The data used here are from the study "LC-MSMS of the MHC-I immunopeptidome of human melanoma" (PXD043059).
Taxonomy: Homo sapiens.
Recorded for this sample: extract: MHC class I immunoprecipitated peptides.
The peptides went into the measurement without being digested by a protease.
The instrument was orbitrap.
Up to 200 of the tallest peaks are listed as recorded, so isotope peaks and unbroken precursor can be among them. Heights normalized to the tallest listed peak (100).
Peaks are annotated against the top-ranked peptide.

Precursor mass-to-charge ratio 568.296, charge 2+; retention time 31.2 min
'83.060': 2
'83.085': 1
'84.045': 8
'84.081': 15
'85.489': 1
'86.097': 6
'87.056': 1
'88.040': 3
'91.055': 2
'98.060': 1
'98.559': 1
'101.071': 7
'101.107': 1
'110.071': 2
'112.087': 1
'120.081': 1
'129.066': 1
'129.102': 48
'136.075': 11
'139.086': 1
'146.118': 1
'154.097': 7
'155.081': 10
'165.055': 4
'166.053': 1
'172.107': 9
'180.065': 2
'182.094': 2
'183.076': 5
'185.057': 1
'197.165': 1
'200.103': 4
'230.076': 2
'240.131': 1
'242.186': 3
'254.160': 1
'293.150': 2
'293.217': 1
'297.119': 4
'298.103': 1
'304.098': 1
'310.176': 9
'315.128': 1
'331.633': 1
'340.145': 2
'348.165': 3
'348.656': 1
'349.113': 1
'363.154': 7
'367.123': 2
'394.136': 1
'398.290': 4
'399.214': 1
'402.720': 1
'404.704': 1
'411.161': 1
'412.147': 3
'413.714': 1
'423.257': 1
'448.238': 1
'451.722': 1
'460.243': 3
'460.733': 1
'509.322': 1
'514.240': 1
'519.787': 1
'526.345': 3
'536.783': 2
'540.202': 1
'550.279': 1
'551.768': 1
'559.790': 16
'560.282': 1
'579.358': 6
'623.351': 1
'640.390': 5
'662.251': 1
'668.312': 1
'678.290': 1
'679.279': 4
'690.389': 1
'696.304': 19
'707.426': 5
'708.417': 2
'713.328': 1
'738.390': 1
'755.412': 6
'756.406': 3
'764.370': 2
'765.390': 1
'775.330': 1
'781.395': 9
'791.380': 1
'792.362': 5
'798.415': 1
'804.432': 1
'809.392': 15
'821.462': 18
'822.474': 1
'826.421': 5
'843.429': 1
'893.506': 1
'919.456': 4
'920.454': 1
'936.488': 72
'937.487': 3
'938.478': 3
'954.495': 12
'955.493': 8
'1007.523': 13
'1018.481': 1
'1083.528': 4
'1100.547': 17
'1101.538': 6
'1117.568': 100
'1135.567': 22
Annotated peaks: 310.176 is y2, 423.257 is y3, 579.358 is y4, 707.426 is y5, 821.462 is y6, 936.488 is y7, 1007.523 is y8, 200.103 is b2, 315.128 is b3, 713.328 is b6, 826.421 is b7, 413.714 is b7 2+, 954.495 is b8, 293.150 is y2-NH3, 690.389 is y5-NH3, 804.432 is y6-NH3, 402.720 is y6-NH3 2+, 919.456 is y7-NH3, 460.243 is y7-NH3 2+, 182.094 is b2-H2O, 183.076 is b2-NH3, 297.119 is b3-H2O, 298.103 is b3-NH3, 411.161 is b4-H2O, 412.147 is b4-NH3, 540.202 is b5-NH3, 696.304 is b6-NH3, 348.165 is b6-H2O 2+, 348.656 is b6-NH3 2+, 809.392 is b7-NH3, 404.704 is b7-H2O 2+, 101.071 is a1, 172.107 is a2, 559.790 is precursor-NH3 2+, 230.076 is int(DN), 242.186 is int(LK), 526.345 is int(QRLK), 84.045 is imm Q-NH3, 84.081 is imm K-NH3, 86.097 is imm L/I, 87.056 is imm N, 88.040 is imm D, 101.107 is imm K, 112.087 is imm R-NH3, 136.075 is imm Y, 920.454 is y7-NH3 isotope, 937.487 is y7 isotope, 955.493 is b8 isotope
Rank 1: QADNQRLKY 99%
Molecular formula: C48H78N16O16
Matched intensity: 50%
Bond coverage: 8 of 8
From protein: Nuclear distribution protein nudE-like 1 (NDEL1, Q9GZM8)
Protein positions: 66-74
Species: Homo sapiens